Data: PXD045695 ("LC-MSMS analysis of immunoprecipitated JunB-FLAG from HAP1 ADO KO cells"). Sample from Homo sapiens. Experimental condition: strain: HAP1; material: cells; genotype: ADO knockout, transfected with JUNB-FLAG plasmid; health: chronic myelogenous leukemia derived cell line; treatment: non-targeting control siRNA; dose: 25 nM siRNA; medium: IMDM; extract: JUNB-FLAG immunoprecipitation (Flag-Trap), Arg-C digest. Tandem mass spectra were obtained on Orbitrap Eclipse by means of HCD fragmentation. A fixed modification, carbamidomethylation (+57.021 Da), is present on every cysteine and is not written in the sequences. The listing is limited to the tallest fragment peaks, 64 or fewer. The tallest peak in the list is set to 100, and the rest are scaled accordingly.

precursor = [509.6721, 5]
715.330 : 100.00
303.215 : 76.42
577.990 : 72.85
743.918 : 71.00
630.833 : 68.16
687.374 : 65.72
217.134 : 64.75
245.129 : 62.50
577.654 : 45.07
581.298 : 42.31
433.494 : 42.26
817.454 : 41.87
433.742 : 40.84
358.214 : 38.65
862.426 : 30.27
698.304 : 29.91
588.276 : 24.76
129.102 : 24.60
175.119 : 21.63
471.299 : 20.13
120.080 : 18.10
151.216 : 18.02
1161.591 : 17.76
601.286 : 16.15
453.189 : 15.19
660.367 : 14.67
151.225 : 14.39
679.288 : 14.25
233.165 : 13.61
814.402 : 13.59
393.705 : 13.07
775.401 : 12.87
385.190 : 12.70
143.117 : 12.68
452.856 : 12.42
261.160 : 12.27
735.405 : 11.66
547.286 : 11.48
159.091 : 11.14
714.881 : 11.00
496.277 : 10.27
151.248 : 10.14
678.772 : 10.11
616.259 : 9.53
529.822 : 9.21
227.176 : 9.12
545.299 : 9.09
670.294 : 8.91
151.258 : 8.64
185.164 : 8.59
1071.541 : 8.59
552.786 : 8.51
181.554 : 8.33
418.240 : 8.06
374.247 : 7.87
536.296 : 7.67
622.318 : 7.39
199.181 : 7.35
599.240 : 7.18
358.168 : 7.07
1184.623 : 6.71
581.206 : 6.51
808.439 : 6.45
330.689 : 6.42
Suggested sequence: VKEDENVPFLLVGNKSDLEDKR
Reliability: confident, 99%
Elemental formula: C111H182N30O38
Precursor mass error: +0.4 ppm
Matched intensity: 74%
Backbone bonds with an ion: 16 of 21
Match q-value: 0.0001
Observed mass: 2543.324 Da
Order taken from the database: V1-E5, N14-K15
Ion assignments:
mz,ion
175.119,y(1) +R
303.215,y(2) +K
418.240,y(3) +D
547.286,y(4) +E
660.367,y(5) +L
330.689,y(5)^2
775.401,y(6) +D
862.426,y(7) +S
552.786,y(9)^2 +NK
1161.591,y(10) +G
581.298,y(10)^2
630.833,y(11)^2 +V
687.374,y(12)^2 +L
743.918,y(13)^2 +L
496.277,y(13)^3
817.454,y(14)^2 +F
545.299,y(14)^3
577.654,y(15)^3 +P
601.286,b(5)
715.330,b(6) +N
358.168,b(6)^2
814.402,b(7) +V
622.318,y(11)-NH3^2
735.405,y(13)-NH3^2
808.439,y(14)-H2O^2
698.304,b(6)-NH3
199.181,int(LL-CO)
217.134,int(PF-CO)
227.176,int(LL)
233.165,int(FL-CO)
245.129,int(PF)
261.160,int(FL)
358.214,int(PFL)
374.247,int(FLL)
471.299,int(PFLL)
120.080,imm. F
577.990,y(15)^3 isotope